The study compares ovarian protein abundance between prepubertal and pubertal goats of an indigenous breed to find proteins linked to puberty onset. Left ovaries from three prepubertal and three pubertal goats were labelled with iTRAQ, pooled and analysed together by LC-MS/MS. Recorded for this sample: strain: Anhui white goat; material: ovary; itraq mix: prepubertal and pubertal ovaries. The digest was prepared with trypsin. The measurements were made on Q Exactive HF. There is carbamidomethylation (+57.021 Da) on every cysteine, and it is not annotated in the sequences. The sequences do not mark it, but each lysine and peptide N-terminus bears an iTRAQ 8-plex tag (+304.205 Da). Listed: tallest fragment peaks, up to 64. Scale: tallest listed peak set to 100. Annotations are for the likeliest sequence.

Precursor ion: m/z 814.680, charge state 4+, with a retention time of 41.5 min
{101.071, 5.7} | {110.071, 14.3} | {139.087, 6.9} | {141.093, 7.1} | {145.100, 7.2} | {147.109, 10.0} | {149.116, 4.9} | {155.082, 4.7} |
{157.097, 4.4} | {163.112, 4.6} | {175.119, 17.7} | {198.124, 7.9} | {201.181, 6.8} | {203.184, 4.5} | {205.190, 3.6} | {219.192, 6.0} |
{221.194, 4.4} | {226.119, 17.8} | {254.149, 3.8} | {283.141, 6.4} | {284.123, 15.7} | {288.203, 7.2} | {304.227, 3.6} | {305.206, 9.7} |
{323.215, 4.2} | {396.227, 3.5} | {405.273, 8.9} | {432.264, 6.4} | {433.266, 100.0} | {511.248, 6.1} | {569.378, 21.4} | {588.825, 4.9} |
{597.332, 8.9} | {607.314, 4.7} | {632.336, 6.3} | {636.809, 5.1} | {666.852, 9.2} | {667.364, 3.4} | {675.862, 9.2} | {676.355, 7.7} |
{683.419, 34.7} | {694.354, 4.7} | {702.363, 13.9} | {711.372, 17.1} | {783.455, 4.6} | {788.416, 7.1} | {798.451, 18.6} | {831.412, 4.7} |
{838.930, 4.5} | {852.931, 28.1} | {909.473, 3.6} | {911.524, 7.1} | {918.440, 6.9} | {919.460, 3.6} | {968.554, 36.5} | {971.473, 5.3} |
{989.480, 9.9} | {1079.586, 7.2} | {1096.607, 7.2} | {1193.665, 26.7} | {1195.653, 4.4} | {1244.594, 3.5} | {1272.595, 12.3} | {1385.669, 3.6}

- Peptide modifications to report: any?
  The answer is no.

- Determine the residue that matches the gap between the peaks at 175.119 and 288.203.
  Peak-to-peak difference 113.084; matches leucine or isoleucine (L/I), residue mass 113.084.

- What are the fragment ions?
  175.119 y1 +R
288.203 y2 +L
569.378 y5 +PAL
683.419 y6 +N
798.451 y7 +D
968.554 y9 +GL
1096.607 y10 +Q
1193.665 y11 +P
597.332 y11++
433.266 b1 +Q
783.455 b5
911.524 b6 +Q
632.336 b9++ +QSH
675.862 b10++ +S
711.372 b11++ +A
788.416 b13++ +PG
852.931 b14++ +E
909.473 b15++ +I
1079.586 y10-NH3
588.825 y11-NH3++
667.364 b4-NH3
666.852 b10-H2O++
702.363 b11-H2O++
405.273 a1
155.082 PG internal
157.097 GV internal
198.124 PQ-CO internal
226.119 PQ internal
254.149 PGV internal
283.141 PQG internal
284.123 PGE internal
511.248 PQGLD internal
101.071 immonium Q
110.071 immonium H

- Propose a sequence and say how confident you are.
  QPPGVQQSHSAPGEIASSPQGLDNPALLR
Probability correct: 99%